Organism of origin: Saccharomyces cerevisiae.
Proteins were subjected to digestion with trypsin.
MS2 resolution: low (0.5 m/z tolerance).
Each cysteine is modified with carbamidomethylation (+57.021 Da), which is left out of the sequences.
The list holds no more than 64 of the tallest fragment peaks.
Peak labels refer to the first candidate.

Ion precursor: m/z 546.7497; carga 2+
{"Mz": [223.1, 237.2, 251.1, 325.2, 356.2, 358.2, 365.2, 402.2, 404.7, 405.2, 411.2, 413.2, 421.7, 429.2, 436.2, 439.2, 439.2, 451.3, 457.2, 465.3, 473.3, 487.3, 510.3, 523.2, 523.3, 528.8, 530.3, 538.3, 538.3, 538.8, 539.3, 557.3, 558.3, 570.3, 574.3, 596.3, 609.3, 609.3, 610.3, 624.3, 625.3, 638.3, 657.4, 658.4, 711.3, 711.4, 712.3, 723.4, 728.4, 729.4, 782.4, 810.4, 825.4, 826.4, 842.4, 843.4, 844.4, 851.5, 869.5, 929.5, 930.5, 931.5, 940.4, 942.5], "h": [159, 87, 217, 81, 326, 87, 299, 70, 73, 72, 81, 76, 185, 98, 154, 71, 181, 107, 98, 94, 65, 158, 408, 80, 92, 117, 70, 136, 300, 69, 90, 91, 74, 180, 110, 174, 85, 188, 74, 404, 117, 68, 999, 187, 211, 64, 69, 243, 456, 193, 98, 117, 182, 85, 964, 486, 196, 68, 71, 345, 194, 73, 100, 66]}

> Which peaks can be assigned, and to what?
y(3) +HVT at 356.2, y(5) +DV at 570.3, y(6) +S at 657.4, y(7) +A at 728.4, y(8) +N at 842.4, y(8)++ at 421.7, y(9) +S at 929.5, y(9)++ at 465.3, b(2) +YS at 251.1, b(3) +N at 365.2, b(4) +A at 436.2, b(5) +S at 523.3, b(6) +D at 638.3, y(8)-NH3 at 825.4, a(2) at 223.1, y(6) isotope at 658.4, y(7) isotope at 729.4, y(8)-NH3 isotope at 826.4, y(8) isotope at 843.4, y(9) isotope at 930.5

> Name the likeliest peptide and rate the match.
YSNASDVHVT
Estimated confidence: confident, 99%

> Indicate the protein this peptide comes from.
Vacuolar protein sorting-associated protein 68 (VPS68, Q12016), residues 50 to 59.